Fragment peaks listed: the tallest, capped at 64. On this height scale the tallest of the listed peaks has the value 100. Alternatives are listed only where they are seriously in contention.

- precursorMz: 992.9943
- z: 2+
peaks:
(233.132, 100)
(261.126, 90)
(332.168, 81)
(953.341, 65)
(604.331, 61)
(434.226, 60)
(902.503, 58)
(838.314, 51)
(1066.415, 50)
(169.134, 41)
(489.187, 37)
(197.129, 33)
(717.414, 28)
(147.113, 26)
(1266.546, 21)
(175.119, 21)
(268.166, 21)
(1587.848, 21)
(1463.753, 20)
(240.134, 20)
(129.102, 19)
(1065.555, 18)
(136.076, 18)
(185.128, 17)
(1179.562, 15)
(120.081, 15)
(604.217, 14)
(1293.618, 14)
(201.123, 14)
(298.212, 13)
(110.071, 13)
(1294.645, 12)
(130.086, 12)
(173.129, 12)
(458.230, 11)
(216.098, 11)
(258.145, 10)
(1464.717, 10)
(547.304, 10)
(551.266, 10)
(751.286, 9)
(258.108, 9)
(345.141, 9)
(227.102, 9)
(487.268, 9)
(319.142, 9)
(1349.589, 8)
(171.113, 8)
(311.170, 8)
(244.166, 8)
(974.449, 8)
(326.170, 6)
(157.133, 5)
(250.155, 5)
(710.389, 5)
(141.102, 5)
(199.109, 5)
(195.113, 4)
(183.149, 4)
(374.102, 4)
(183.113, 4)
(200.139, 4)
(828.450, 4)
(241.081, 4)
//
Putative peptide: M[+15.9949]LAW[+3.9949]GLNNYGQLGITGEK, probability 90%
PTMs: oxidation on M1 and oxidation to kynurenine on W4
Elemental formula: C87H137N23O28S
Matched intensity: 53%
Explained peaks: 233.132 a2 | 261.126 b2 | 332.168 b3 | 604.331 y6 | 434.226 y4 | 902.503 y9 | 197.129 b2-CH4SO | 717.414 y7 | 147.113 y1 | 268.166 b3-CH4SO | 1463.753 y14 | 129.102 y1-H2O | 1065.555 y10 | 136.076 immonium Y | 185.128 int. LA | 130.086 y1-NH3 | 258.145 y2-H2O | 547.304 y5 | 319.142 int. AW[+3.9949]G | 171.113 int. GL | 157.133 int. LA-CO | 828.450 y8-NH3

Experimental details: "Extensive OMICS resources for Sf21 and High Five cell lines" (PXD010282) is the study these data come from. Species listed for the study: Spodoptera frugiperda and Trichoplusia ni. Experimental condition: strain: Sf21; material: cells; extract: tryptic peptides, high pH reversed-phase prefractionated; method: MaxQuant Andromeda peak list, HCD FTMS. The enzyme used for digestion was trypsin. These are deconvoluted peaks, so an ion of higher charge, the precursor included, can appear at its 1+ m/z.